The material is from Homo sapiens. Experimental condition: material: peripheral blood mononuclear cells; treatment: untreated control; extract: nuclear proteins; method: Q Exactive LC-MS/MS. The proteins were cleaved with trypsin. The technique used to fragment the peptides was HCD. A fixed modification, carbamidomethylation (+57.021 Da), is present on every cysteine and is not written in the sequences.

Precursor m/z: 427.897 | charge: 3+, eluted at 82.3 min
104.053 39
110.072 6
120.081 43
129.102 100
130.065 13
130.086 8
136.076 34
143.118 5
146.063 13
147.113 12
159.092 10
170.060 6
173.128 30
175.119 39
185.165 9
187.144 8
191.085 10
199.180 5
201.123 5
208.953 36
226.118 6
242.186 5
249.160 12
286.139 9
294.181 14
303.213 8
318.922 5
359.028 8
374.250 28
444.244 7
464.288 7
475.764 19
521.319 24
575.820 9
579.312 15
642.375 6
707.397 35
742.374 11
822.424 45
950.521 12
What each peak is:
| m/z | ion |
|---|---|
| 175.119 | y1+ +R |
| 303.213 | y2+ +K |
| 374.250 | y3+ +A |
| 521.319 | y4+ +F |
| 707.397 | y5+ +W |
| 822.424 | y6+ +D |
| 950.521 | y7+ +K |
| 475.764 | y7++ |
| 575.820 | y9++ +SL |
| 191.085 | a2+ |
| 173.128 | internal SL-CO |
| 201.123 | internal SL |
| 242.186 | internal LK |
| 444.244 | internal SLKD |
| 104.053 | imm M |
| 120.081 | imm F |
| 159.092 | imm W |
Candidate sequences:
1. MSLKDWFAKR: 99%
Mods: none
Calculated mass: 1280.6700 Da
Matched intensity: 51%
Bond coverage: 8 of 9
From protein: Transcription elongation factor SPT5 (SUPT5H, O00267)
Order taken from the database: S2-L3